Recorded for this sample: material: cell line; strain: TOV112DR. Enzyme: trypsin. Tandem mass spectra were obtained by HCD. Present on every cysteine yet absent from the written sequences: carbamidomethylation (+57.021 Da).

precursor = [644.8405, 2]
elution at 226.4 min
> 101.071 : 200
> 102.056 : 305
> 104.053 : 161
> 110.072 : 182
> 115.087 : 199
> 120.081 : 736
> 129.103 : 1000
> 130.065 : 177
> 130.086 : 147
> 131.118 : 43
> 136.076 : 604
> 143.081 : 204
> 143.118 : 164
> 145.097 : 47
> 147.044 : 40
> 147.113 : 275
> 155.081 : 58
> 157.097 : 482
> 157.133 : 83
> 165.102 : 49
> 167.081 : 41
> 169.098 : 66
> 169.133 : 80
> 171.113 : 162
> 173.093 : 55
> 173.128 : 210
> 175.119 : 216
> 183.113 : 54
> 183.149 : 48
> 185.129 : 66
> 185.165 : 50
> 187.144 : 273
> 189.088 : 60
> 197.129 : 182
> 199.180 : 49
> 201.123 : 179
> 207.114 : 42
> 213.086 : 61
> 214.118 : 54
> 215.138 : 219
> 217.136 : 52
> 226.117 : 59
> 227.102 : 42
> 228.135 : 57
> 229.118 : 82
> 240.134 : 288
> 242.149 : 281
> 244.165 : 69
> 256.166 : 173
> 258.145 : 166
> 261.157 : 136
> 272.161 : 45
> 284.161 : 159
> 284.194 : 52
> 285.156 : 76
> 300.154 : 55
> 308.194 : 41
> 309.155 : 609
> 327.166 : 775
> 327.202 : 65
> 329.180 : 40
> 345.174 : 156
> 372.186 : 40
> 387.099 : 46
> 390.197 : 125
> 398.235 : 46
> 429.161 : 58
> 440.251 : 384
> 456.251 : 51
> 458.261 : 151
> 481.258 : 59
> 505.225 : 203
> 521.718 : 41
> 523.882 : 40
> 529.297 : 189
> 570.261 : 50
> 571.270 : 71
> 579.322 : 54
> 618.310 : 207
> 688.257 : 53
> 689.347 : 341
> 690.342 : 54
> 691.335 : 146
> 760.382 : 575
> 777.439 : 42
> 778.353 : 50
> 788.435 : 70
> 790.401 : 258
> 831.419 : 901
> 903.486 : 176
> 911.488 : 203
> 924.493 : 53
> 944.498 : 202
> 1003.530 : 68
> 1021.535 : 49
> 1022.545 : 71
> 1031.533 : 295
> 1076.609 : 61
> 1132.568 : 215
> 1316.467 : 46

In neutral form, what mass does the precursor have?
The neutral mass is 1287.666 Da, from (m/z − 1.00728) × 2.

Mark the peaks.
a1 at 129.103 | y8 at 831.419 | b3-H2O at 327.166 | y7 at 760.382 | b1 at 157.097 | b4-H2O at 440.251 | y6 at 689.347 | imm. E at 102.056 | y10 at 1031.533 | b2-H2O at 240.134 | y1 at 147.113 | y11 at 1132.568 | int. SL-CO at 173.128 | y5 at 618.310 | int. AA at 143.081 | y4 at 505.225 | y9 at 944.498 | int. AA-CO at 115.087 | b5 at 529.297 | int. SL at 201.123 | int. LAA at 256.166 | b2 at 258.145 | b3 at 345.174 | b4 at 458.261 | y1-NH3 at 130.086 | y2 at 261.157 | y3 at 390.197 | int. LA-CO at 157.133 | int. LD at 229.118 | int. LA at 185.129 | int. LAAA at 327.202 | int. TS at 189.088 | int. ALD at 300.154 | int. SL-H2O at 183.113 | int. AAA at 214.118 | int. SLA at 272.161 | y3-H2O at 372.186

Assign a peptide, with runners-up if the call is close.
[Carbamyl]-LTSLAAALDENK
Assignment confidence: 99%